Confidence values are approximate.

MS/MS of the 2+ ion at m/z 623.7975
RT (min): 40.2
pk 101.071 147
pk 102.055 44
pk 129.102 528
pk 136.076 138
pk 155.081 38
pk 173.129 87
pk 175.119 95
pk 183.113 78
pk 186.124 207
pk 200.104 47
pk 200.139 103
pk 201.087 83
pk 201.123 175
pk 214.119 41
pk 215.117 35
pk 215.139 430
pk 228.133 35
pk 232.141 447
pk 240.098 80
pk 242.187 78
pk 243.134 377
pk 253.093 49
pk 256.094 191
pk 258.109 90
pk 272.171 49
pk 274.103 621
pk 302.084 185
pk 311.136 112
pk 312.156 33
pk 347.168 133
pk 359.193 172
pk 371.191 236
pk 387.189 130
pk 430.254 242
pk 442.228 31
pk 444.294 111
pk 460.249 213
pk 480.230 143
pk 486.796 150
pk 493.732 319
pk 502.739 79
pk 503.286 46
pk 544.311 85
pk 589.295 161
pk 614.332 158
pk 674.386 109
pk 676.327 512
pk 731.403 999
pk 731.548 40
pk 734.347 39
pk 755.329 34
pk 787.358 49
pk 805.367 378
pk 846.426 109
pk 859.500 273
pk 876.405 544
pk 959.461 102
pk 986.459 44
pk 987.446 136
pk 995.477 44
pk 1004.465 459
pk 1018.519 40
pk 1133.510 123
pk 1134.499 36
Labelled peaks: 175.119 [y1 +R] | 232.141 [y2 +G] | 347.168 [y3 +D] | 460.249 [y4 +L] | 589.295 [y5 +E] | 676.327 [y6 +S] | 805.367 [y7 +E] | 876.405 [y8 +A] | 1004.465 [y9 +Q] | 502.739 [y9 2+] | 1133.510 [y10 +E] | 243.134 [b2 +IE] | 371.191 [b3 +Q] | 442.228 [b4 +A] | 787.358 [b7 +ESE] | 215.117 [y2-NH3] | 986.459 [y9-H2O] | 987.446 [y9-NH3] | 493.732 [y9-H2O 2+] | 215.139 [a2] | 200.104 [int(QA)] | 201.087 [int(AE)] | 240.098 [int(EQ-H2O)] | 258.109 [int(EQ)] | 101.071 [imm(Q)] | 102.055 [imm(E)]
Peptide candidates:
- IEQAESELDGR	very strong
Mods: none | Chemical formula: C50H83N15O22 | Theoretical neutral mass: 1245.5837 Da | Mass error: -2.6 ppm | Backbone bonds with an ion: 10 of 10 | Order taken from the database: none

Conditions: Experimental condition: organism: Liquorilactobacillus hordei; strain: TMW 1.1822; material: whole culture cells; treatment: none (single culture); time: 10 hour; medium: water kefir medium. The digestion used trypsin. MS/MS on Q Exactive HF, fragmentation by HCD.